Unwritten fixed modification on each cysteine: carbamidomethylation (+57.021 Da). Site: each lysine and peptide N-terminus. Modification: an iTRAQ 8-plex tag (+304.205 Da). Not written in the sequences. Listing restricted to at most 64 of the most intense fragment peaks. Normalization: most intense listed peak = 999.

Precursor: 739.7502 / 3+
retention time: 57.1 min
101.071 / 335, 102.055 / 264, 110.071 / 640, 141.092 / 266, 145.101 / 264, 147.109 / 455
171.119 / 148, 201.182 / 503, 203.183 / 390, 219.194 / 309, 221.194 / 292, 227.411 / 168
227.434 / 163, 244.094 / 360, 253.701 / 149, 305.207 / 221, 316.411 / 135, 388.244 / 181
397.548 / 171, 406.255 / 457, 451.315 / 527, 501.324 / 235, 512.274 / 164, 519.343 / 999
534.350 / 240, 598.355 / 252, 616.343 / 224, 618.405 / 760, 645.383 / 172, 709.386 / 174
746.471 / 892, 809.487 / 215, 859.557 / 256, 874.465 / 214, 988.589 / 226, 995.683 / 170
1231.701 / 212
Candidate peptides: {"TIVQLENELFQM(ox)K": "high, 99%"}
Calculated monoisotopic mass: 2216.2336 Da
Error: -2.2 ppm
Neutral mass: 2216.229 Da
Stretches of unproven order: N7-E8, L9-Q11
Identified fragments: {"101.07": "Q immonium", "102.06": "E immonium", "244.09": "int(EN)", "406.26": "b(1)", "451.32": "y(1)", "501.32": "b(2)-H2O", "519.34": "b(2)", "534.35": "y(2)-CH4SO", "598.36": "y(2)", "618.41": "b(3)", "709.39": "y(3)-NH3", "746.47": "b(4)", "859.56": "b(5)", "988.59": "b(6)", "1231.70": "b(8)"}

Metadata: Sampled organism(s): Capra hircus. Recorded for this sample: strain: Anhui white goat; material: ovary; itraq mix: prepubertal and pubertal ovaries. The digest was prepared with trypsin. Measured on Q Exactive HF.